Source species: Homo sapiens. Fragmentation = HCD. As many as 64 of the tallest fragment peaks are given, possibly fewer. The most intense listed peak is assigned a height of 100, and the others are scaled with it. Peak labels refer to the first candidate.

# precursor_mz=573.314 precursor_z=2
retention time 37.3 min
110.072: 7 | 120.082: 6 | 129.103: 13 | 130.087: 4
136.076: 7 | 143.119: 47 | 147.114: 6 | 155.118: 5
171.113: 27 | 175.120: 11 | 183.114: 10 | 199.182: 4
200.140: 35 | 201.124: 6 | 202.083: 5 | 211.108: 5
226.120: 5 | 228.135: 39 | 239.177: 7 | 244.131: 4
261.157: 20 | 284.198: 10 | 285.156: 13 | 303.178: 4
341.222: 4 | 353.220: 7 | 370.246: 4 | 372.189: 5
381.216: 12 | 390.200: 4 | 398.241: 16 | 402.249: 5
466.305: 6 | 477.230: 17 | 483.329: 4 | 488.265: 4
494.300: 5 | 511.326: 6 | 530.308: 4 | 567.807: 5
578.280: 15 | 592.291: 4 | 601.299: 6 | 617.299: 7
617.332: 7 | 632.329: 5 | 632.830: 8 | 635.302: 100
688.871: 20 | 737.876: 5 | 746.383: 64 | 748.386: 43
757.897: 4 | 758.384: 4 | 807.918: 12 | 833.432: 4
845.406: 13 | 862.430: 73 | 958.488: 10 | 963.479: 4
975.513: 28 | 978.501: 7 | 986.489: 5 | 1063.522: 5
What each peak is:
147.114 y1
261.157 y2
390.200 y3
477.230 y4
578.280 y5
635.302 y6
748.386 y7
862.430 y8
975.513 y9
488.265 y9 2+
171.113 b2
284.198 b3
398.241 b4
511.326 b5
129.103 y1-H2O
130.087 y1-NH3
244.131 y2-NH3
372.189 y3-H2O
845.406 y8-NH3
958.488 y9-NH3
381.216 b4-NH3
494.300 b5-NH3
143.119 a2
370.246 a4
483.329 a5
200.140 int. IN-CO
228.135 int. IN
285.156 int. NLG
341.222 int. IIN
Peptide call: GIINLGTSENK
ID confidence: 99%
Modifications: none
Calculated monoisotopic mass: 1144.6088 Da
Cleavages seen: 9 of 10
Protein match: 1-aminocyclopropane-1-carboxylate synthase-like protein 1 (ACCS, Q96QU6)
Location: 97-107
Precursor neutral mass: 1144.613 Da
Stretches of unproven order: G1-I2